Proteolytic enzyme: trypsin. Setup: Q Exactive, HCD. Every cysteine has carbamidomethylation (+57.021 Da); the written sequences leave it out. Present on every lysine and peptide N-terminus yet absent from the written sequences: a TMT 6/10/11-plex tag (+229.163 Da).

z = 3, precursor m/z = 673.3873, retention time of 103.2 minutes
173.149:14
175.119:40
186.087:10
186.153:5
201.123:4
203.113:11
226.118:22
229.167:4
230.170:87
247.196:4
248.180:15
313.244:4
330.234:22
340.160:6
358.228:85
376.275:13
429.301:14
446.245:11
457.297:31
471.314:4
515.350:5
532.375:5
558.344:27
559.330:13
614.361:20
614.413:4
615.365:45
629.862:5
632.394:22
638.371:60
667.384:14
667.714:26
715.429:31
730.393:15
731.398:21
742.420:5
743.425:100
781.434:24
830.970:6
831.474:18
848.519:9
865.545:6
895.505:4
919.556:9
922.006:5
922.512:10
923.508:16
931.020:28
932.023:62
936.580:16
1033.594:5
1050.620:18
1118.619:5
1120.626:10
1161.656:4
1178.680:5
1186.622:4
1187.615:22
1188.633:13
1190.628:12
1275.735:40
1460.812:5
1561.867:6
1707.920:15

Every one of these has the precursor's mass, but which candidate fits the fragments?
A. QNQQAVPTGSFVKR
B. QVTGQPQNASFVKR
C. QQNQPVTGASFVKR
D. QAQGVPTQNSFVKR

B, QVTGQPQNASFVKR.

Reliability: high, 99%
Annotated peaks: {"y1": 175.12, "y2": 532.38, "y5": 865.55, "y6": 936.58, "y7": 1050.62, "y8": 1178.68, "y9": 1275.74, "y9²⁺": 638.37, "y11": 1460.81, "y12": 1561.87, "y12²⁺": 781.43, "y13²⁺": 830.97, "b1": 358.23, "b2": 457.30, "b3": 558.34, "b4": 615.37, "b5": 743.43, "y2-NH3": 515.35, "y3-NH3": 614.41, "y5-NH3": 848.52, "y6-NH3": 919.56, "y7-NH3": 1033.59, "y8-NH3": 1161.66, "y9-NH3²⁺": 629.86, "a1": 330.23, "a2": 429.30, "a5": 715.43, "precursor-H2O³⁺": 667.38, "precursor-NH3³⁺": 667.71, "int GQ": 186.09, "int VT": 201.12, "int QP": 226.12, "int PQN": 340.16, "tag ion": 230.17}